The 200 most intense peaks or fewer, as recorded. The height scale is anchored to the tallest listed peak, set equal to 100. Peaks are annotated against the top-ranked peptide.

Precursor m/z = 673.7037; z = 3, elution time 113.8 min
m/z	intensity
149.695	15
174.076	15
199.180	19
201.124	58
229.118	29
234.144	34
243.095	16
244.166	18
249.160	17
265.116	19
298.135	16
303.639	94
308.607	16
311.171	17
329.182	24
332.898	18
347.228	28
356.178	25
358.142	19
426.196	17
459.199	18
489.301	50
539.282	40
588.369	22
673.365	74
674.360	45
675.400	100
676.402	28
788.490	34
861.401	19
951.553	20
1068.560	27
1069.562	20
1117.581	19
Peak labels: 201.124 -> y4-NH3++; 229.118 -> internal VE; 234.144 -> y2+; 311.171 -> internal QLS-H2O; 329.182 -> internal QLS; 347.228 -> y3+; 426.196 -> internal PEAQ; 489.301 -> y5+; 539.282 -> b5+; 588.369 -> y6+; 675.400 -> y7+; 676.402 -> y7+ isotope; 788.490 -> y8+; 951.553 -> y9+; 1068.560 -> b10+; 1069.562 -> b10+ isotope
Putative peptide: LPEAQLSTVEYISVAALSK, probability 0.90
Modified residues: none
Elemental formula: C91H151N21O30
Calculated mass: 2018.0936 Da
Matched intensity: 53%
Cleavages seen: 8 of 18
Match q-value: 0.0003
Organism: Homo sapiens

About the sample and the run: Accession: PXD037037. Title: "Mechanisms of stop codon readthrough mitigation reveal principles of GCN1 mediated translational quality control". Species in the dataset: Caenorhabditis elegans and Homo sapiens. Digestion enzyme: trypsin. The spectra come from Q Exactive HF, and fragmentation was by HCD.